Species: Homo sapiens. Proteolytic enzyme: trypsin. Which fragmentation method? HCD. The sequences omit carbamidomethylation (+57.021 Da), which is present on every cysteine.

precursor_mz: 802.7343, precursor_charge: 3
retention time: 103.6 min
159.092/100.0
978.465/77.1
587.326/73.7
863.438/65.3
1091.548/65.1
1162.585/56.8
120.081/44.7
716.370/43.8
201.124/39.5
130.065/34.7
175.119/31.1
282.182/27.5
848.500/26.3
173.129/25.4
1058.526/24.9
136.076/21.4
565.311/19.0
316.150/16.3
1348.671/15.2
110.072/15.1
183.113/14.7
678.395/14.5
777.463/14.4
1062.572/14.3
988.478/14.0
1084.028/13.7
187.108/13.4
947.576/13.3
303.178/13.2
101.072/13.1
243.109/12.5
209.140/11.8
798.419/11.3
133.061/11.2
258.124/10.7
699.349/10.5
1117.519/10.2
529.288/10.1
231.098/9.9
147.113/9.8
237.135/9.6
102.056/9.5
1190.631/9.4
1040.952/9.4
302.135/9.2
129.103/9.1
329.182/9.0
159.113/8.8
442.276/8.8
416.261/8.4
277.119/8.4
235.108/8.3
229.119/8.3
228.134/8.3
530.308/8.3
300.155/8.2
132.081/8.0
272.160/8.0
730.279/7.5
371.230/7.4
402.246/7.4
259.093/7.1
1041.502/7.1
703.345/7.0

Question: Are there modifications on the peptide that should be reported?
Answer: The answer is no.

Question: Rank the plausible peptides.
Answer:
1. VTVATCALNQWALDFEGNLQR (99%)

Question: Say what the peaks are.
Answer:
y1+ +R 175.119
y2+ +Q 303.178
y3+ +L 416.261
y4+ +N 530.308
y5+ +G 587.326
y6+ +E 716.370
y7+ +F 863.438
y8+ +D 978.465
y9+ +L 1091.548
y10+ +A 1162.585
y11+ +W 1348.671
b2+ +VT 201.124
b4+ +VA 371.230
b7+ +TCA 703.345
b10+ +LNQ 1058.526
y6-NH3+ 699.349
b2-H2O+ 183.113
b3-H2O+ 282.182
b8-H2O+ 798.419
b10-NH3+ 1041.502
a2+ 173.129
internal-LN 228.134
internal-LD 229.119
internal-NQ 243.109
internal-WA 258.124
internal-TVA 272.160
internal-FE 277.119
internal-ALD 300.155
imm(Q) 101.072
imm(E) 102.056
imm(F) 120.081
imm(W) 159.092

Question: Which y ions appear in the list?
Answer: y1, y2, y3, y4, y5, y6, y7, y8, y9, y10 and y11.

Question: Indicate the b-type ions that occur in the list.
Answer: b2, b4, b7 and b10.

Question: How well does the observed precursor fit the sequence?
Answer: Theory gives m/z 802.7339; the error is then +0.5 ppm.